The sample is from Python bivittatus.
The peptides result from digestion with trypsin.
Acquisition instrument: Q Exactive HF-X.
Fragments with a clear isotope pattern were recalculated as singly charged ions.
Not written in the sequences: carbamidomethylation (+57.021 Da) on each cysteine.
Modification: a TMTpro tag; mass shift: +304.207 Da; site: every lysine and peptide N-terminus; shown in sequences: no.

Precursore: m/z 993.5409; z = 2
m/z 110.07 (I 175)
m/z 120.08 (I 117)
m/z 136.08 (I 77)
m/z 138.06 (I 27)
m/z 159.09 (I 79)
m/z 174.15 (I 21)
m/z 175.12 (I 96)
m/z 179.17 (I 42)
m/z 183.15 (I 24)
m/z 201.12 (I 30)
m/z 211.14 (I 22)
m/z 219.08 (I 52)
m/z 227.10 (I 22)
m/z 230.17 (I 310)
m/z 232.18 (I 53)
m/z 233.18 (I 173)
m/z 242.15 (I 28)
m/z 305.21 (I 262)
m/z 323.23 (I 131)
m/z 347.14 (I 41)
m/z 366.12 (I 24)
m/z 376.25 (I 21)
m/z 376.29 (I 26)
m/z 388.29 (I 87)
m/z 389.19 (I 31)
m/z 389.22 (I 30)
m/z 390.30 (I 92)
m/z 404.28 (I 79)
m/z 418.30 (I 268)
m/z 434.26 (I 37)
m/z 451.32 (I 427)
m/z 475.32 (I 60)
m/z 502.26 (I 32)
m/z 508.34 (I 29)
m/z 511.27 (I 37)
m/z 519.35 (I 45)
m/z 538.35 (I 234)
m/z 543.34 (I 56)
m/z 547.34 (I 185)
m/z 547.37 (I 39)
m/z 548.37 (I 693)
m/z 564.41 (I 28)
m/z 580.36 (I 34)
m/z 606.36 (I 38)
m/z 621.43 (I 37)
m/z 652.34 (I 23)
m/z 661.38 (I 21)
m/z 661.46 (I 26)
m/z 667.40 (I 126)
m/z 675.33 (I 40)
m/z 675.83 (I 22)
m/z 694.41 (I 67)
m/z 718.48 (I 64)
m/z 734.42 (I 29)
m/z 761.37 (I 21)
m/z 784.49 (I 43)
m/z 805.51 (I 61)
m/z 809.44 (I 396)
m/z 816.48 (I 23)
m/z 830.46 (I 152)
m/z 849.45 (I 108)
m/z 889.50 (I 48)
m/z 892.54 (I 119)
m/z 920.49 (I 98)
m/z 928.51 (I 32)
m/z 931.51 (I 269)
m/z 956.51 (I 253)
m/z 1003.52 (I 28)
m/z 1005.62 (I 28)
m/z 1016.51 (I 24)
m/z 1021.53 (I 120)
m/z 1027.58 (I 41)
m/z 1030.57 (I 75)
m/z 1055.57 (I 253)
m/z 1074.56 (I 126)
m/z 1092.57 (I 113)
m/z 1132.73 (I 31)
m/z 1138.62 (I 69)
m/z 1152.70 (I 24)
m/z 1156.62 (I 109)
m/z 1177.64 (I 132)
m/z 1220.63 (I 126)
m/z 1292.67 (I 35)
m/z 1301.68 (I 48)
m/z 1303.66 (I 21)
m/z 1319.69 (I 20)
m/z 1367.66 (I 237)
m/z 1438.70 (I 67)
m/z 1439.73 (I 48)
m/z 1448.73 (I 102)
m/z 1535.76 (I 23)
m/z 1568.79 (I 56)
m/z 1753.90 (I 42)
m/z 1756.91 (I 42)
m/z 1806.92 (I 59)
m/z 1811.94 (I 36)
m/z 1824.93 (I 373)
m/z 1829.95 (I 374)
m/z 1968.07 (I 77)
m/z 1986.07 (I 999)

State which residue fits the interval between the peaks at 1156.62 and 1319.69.
The match is tyrosine (Y): gap 163.07, residue mass 163.06.

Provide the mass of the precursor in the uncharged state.
From (m/z − 1.00728) × 2 we get 1985.067 Da.

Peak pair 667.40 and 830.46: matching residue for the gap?
The residue matching the gap of 163.06 is tyrosine (Y), residue mass 163.06.

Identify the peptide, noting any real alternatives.
LEFDFVTYESK, 0.99

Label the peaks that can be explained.
immonium F at 120.08; immonium Y at 136.08; tag ion at 305.21; a1 at 390.30; b1 at 418.30; y1 at 451.32; a2 at 519.35; y2 at 538.35; b2 at 547.34; y3 at 667.40; b3 at 694.41; b4 at 809.44; y4 at 830.46; a5 at 928.51; y5 at 931.51; b5 at 956.51; a6 at 1027.58; y6 at 1030.57; b6 at 1055.57; b7-H2O at 1138.62; b7 at 1156.62; y7 at 1177.64; y8 at 1292.67; b8-H2O at 1301.68; b8 at 1319.69; y9 at 1439.73; b9 at 1448.73; b10 at 1535.76; y10 at 1568.79; precursor at 1986.07

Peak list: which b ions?
b1, b2, b3, b4, b5, b6, b7, b8, b9 and b10.